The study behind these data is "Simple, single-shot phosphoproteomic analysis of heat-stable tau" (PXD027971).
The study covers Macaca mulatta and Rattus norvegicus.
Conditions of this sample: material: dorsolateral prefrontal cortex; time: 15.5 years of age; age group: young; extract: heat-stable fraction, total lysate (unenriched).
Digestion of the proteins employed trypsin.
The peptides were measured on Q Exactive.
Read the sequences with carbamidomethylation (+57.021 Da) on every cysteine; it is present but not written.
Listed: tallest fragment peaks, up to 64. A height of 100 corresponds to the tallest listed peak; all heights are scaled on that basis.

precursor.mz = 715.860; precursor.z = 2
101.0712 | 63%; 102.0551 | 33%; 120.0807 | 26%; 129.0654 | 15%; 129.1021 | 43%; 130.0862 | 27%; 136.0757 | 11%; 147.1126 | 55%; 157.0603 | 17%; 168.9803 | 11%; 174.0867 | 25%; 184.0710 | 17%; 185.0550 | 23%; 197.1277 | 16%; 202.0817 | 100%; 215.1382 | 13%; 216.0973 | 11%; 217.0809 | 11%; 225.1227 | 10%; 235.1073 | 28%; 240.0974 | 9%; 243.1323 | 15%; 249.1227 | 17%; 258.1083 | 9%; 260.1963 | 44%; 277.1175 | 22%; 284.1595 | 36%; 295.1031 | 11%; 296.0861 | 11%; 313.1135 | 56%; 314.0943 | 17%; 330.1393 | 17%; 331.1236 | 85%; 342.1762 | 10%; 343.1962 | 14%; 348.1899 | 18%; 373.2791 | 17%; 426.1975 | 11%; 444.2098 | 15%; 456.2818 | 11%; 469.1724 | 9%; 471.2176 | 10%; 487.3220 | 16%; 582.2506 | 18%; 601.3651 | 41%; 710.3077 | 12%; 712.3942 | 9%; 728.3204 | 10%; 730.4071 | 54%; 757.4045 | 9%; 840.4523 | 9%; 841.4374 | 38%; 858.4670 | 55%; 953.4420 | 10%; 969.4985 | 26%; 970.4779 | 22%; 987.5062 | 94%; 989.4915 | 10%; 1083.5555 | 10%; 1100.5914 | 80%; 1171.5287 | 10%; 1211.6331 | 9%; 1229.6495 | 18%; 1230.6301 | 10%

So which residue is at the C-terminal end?
K, lysine.

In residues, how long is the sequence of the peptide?
12 residues in total.

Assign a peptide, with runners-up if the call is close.
#1 NSQ(+0.98)LEQENNLLK [0.98]

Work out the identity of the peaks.
b(2)	202.0817
y(8)	987.5062
b(3)	331.1236
y(9)	1100.5914
immonium Q	101.0712
b(3)-H2O	313.1135
y(1)	147.1126
y(7)	858.4670
y(6)	730.4071
y(2)	260.1963
y(1)-H2O	129.1021
y(5)	601.3651
y(7)-NH3	841.4374
immonium E	102.0551
y(1)-NH3	130.0862
y(8)-H2O	969.4985
a(2)	174.0867
b(2)-NH3	185.0550
y(8)-NH3	970.4779
b(2)-H2O	184.0710
b(3)-NH3	314.0943
y(3)	373.2791
y(4)	487.3220
int. Q(+0.98)L	243.1323
b(4)	444.2098
int. Q(+0.98)L-CO	215.1382
int. SQ(+0.98)	217.0809
b(4)-H2O	426.1975
b(10)	1171.5287
int. NNL	342.1762
y(9)-NH3	1083.5555
int. ENNL	471.2176
int. EQ-H2O	240.0974
y(7)-H2O	840.4523
y(6)-H2O	712.3942
y(10)-H2O	1211.6331
int. EQ	258.1083